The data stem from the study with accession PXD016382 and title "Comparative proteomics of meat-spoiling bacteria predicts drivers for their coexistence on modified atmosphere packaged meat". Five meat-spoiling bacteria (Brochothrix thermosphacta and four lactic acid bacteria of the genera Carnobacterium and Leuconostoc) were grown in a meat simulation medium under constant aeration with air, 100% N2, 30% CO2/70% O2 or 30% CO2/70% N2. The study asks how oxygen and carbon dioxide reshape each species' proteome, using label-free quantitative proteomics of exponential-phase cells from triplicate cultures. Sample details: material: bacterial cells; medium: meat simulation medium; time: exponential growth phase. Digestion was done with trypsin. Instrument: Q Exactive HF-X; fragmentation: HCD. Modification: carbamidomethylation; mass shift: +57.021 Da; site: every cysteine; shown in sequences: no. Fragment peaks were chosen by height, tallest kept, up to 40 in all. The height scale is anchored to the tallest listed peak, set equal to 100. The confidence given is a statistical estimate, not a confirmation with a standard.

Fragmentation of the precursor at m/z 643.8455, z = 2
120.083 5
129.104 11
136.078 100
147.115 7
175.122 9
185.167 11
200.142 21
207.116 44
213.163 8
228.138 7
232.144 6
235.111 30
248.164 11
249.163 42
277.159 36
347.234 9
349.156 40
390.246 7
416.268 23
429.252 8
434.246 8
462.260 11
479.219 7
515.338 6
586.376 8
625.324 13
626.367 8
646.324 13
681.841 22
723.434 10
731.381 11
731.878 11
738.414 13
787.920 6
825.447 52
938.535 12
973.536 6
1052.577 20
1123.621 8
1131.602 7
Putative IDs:
1) YANISLYDVTK - 99%
Theoretical neutral mass: 1285.6554 Da
Matched intensity: 72%
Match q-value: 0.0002
Order not shown by the fragments: none
Ions assigned: 147.115 (y1); 248.164 (y2); 347.234 (y3); 462.260 (y4); 625.324 (y5); 738.414 (y6); 825.447 (y7); 938.535 (y8); 1052.577 (y9); 1123.621 (y10); 235.111 (b2); 349.156 (b3); 129.104 (y1-H2O); 207.116 (a2); 200.142 (internal NI-CO); 228.138 (internal NI); 249.163 (internal LY-CO); 277.159 (internal LY); 479.219 (internal SLYD); 136.078 (imm Y)